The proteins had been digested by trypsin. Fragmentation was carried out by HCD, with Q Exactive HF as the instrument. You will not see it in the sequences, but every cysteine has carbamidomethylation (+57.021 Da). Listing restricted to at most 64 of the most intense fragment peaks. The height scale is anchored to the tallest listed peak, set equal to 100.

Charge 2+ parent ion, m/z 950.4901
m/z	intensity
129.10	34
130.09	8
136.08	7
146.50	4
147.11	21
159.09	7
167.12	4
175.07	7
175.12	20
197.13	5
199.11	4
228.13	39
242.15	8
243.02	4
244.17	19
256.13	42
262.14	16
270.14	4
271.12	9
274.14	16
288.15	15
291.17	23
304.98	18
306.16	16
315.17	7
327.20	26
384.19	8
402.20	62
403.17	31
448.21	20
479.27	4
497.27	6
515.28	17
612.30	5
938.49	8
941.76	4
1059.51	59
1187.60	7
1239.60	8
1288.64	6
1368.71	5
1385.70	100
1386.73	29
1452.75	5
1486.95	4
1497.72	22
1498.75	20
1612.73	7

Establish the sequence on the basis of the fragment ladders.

At charge 2+, a precursor m/z of 950.4901 gives a neutral mass of 1898.966 Da.

y ions in order from the C-terminus, measured from water plus a proton (19.018):
y1 147.11: +128.09 = K
y2 262.14: +115.03 = D
y3 448.21: +186.07 = W
y ion 1059.51: +611.30 = an unread stretch
y ion 1187.60: +128.09 = K
y ion 1288.64: +101.04 = T
y ion 1385.70: +97.06 = P
Subtract the last y ion from the whole peptide (MH+): 514.27 = an unread stretch

Stepping through the b ions from the N-terminus, beginning from a proton (1.007):
b2 175.07: +174.06 = maybe S + S
b3 274.14: +99.07 = V
b4 402.20: +128.06 = Q
b5 515.28: +113.08 = L/I
b ion 1452.75: +937.47 = an unread stretch
(MH+ - H2O) less the final b ion: 429.21 = an unread stretch

Result: <174.06>VQLPTK<611.30>WDK, incomplete where a mass is shown. L stands for leucine or isoleucine, which have the same mass.

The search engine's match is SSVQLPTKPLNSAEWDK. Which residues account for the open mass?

174.06: SS, 174.064 by calculation
611.30: PLNSAE, 611.291 by calculation
Calculated mass 1898.974 Da; observed 1898.966 Da.

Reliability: firm
Peak labels: y(1)-H2O 129.10, y(1)-NH3 130.09, y(1) 147.11, imm(W) 159.09, b(2) 175.07, internal PT 199.11, internal VQ 228.13, internal QL 242.15, b(3)-H2O 256.13, y(2) 262.14, b(3) 274.14, internal SVQ 315.17, internal PTK 327.20, b(4)-H2O 384.19, b(4) 402.20, y(3) 448.21, b(5)-H2O 497.27, b(5) 515.28, y(9) 1059.51, y(10) 1187.60, y(11) 1288.64, y(12) 1385.70, b(14) 1452.75